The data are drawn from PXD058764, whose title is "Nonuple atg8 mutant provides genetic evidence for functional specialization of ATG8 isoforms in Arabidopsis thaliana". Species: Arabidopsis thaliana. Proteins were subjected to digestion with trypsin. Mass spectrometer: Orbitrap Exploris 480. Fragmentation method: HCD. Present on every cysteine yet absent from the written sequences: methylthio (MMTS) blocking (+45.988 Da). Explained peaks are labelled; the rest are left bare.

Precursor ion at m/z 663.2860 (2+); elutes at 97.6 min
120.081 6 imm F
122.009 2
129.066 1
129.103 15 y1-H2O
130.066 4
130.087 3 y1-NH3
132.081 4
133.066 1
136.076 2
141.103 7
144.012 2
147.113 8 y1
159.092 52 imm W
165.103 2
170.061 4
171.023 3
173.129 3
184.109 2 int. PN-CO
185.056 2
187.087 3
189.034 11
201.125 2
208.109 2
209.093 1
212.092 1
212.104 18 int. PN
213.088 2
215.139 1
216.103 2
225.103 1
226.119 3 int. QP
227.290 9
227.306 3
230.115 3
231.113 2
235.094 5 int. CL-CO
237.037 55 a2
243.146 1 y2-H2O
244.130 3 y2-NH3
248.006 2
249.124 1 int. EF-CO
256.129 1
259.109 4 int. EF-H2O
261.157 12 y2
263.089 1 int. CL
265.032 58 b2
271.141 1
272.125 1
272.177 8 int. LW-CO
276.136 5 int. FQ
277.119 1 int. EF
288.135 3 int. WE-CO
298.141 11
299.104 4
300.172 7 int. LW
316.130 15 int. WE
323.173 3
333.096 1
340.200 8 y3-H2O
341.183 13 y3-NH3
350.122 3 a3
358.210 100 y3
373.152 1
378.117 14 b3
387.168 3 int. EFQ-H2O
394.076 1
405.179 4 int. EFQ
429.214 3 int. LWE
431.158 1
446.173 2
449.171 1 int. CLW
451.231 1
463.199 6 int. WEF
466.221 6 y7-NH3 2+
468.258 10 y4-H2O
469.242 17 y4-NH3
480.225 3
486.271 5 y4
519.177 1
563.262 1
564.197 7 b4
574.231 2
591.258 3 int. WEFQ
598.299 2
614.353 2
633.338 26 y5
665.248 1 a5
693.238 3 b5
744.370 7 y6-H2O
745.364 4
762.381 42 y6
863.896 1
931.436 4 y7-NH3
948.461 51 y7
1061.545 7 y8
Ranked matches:
1. DCLWEFQPNK (firm, 99%)
Calculated mass: 1324.5580 Da
Precursor error: -0.4 ppm
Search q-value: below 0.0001
Protein: V-type proton ATPase catalytic subunit A (VHA-A, O23654)
Protein's organism: Arabidopsis thaliana
Measured neutral mass: 1324.557 Da